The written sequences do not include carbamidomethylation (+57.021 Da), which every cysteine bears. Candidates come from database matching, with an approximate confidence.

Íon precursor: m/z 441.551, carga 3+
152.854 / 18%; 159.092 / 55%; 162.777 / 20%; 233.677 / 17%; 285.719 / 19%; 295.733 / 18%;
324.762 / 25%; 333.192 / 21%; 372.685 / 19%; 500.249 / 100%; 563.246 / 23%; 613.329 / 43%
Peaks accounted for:
y2 +WK	333.192
y4 +DD	563.246
b4	500.249
b5 +L	613.329
Imm-W	159.092
Rank 1: DLRDLFDDWK, probable, 90%
Modified residues: none; Explained intensity: 64%; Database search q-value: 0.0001; Protein match: Neuropeptide-Like Protein (C45B2.2, Q95YC7)

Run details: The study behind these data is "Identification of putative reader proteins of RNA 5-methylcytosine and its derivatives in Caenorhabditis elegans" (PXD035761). Sample species: Caenorhabditis elegans. Enzyme used for proteolysis: trypsin. Acquisition instrument: Q Exactive. These are deconvoluted peaks, so an ion of higher charge, the precursor included, can appear at its 1+ m/z.